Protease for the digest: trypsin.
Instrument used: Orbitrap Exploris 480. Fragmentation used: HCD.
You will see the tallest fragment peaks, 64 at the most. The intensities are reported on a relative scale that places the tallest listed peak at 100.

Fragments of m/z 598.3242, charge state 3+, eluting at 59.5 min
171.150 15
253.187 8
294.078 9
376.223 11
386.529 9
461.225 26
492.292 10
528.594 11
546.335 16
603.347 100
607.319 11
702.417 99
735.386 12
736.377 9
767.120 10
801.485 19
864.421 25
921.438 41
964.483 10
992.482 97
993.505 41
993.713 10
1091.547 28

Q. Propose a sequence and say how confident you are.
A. AALHVDQEGAVVGGITQK (0.99)

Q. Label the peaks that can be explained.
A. y_3 376.22 | b_9++ 461.23 | b_5 492.29 | y_5 546.34 | y_6 603.35 | b_6 607.32 | y_7 702.42 | b_7 735.39 | y_8 801.49 | b_8 864.42 | b_9 921.44 | a_10 964.48 | b_10 992.48 | b_11 1091.55

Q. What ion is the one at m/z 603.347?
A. m/z 603.347 is labelled y_6, which refers to the last 6 residues (GGITQK), charge 1+.

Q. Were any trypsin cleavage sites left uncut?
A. There are none.